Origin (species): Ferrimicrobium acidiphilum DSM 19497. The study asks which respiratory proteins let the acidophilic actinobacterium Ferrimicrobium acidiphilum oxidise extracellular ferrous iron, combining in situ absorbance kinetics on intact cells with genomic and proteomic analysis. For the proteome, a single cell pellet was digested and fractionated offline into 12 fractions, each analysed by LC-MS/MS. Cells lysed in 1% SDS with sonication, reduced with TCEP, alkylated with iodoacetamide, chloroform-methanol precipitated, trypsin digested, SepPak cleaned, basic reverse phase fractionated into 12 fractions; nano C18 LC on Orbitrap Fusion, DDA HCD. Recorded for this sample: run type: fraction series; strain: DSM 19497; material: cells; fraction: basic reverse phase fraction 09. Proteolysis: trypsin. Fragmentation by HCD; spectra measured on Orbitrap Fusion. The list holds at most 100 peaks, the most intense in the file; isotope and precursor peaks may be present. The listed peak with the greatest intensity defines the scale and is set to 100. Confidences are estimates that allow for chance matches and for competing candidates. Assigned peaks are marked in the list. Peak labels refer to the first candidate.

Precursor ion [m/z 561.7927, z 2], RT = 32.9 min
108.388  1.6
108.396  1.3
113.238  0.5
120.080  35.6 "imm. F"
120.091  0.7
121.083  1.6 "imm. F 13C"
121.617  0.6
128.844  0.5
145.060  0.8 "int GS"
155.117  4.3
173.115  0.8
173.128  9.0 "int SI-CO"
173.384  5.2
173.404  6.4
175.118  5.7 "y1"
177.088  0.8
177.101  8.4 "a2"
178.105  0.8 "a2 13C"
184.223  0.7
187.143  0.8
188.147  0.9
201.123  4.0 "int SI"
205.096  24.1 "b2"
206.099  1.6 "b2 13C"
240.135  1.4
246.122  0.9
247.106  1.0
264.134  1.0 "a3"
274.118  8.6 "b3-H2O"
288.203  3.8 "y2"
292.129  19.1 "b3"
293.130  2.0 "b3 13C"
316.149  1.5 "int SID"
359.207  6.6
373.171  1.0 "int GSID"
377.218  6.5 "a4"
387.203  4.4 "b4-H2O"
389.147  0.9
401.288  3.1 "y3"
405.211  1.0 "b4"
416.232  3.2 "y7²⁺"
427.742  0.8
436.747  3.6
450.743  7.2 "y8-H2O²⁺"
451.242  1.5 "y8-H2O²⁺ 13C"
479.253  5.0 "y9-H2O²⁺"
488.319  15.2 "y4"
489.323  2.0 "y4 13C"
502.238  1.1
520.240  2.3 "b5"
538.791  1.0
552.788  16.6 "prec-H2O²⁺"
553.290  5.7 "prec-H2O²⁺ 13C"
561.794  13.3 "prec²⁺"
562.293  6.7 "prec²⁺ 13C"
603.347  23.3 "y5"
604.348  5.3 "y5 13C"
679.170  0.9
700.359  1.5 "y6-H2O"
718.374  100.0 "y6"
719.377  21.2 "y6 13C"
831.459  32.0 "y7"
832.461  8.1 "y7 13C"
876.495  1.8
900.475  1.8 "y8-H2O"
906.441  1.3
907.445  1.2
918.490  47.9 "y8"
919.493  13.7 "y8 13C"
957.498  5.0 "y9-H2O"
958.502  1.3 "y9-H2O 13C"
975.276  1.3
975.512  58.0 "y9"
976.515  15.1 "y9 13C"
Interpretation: FGSIDDSLLR [99%]
Formula: C49H79N13O17; Calculated monoisotopic mass: 1121.5717 Da; Matched intensity: 92%; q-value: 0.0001; Source protein: DNA repair protein RecN (recN, A0A0D8FYB3); Taxon: Ferrimicrobium acidiphilum; Neutral mass: 1121.571 Da; Stretches of unproven order: none